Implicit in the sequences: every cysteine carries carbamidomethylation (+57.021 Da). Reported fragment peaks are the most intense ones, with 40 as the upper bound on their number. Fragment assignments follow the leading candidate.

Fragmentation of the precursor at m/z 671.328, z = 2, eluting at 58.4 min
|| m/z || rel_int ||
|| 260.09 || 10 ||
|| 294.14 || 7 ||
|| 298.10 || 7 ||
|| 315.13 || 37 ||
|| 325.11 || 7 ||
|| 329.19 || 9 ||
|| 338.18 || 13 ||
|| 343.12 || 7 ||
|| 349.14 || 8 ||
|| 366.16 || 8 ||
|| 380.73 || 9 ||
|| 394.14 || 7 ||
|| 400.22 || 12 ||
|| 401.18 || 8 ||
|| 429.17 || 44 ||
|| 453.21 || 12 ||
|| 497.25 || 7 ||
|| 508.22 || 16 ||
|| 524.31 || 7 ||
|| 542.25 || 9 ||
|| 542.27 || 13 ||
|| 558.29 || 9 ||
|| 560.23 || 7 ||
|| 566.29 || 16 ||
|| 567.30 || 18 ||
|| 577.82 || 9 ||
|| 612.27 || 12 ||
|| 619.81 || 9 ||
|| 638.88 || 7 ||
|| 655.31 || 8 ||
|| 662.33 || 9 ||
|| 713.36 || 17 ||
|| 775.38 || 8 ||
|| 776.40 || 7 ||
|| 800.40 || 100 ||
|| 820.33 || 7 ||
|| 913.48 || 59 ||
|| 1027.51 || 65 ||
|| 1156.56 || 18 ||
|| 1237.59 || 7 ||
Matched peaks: 338.18: y2 +YR, 453.21: y3 +D, 566.29: y4 +I, 713.36: y5 +F, 800.40: y6 +S, 913.48: y7 +I, 1027.51: y8 +N, 1156.56: y9 +E, 315.13: b3 +NAE, 429.17: b4 +N, 542.27: b5 +I, 298.10: b3-NH3, 612.27: b6-NH3, 401.18: a4, 662.33: p-H2O++
Best hit: NAENISFIDYR
Est. probability: 99%
Modifications: none
Theoretical neutral mass: 1340.6361 Da
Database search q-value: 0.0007
Measured neutral mass: 1340.641 Da
Peptide ends: one end was not made by the enzyme
Stretches of unproven order: N1-A2, Y10-R11

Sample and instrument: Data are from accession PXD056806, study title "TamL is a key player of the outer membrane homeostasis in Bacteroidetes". The sample was taken from Flavobacterium johnsoniae. The protease here was trypsin. Instrument | timsTOF Pro.